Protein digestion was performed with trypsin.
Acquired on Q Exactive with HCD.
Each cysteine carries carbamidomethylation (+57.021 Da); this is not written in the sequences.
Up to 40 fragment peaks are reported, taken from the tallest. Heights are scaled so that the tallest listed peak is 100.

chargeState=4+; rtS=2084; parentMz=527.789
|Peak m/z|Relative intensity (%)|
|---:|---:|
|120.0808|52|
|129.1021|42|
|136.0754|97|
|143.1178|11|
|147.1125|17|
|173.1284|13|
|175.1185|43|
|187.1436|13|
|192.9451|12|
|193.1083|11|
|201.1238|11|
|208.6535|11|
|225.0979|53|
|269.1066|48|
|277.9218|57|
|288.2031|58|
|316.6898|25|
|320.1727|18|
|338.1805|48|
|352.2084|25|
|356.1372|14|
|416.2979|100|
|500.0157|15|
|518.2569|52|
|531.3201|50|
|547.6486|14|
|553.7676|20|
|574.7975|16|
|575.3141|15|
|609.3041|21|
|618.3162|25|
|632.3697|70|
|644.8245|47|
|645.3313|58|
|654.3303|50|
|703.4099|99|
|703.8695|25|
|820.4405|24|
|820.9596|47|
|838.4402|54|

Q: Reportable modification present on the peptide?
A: Negative.

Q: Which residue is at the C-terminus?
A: The residue is lysine (K).

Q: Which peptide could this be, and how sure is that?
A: ISHMPSRPELSAVATDLRK 99%

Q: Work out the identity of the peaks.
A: 129.1021 = y1-H2O; 147.1125 = y1; 173.1284 = a2; 201.1238 = b2; 208.6535 = y3++; 225.0979 = internal-SH; 269.1066 = internal-HM; 316.6898 = y5++; 320.1727 = b3-H2O; 338.1805 = b3; 352.2084 = y6++; 356.1372 = internal-SHM; 416.2979 = y3; 518.2569 = b9++; 531.3201 = y4; 574.7975 = b10++; 609.3041 = b11-H2O++; 618.3162 = b11++; 632.3697 = y5; 644.8245 = b12-H2O++; 645.3313 = b12-H2O++ M+1; 703.4099 = y6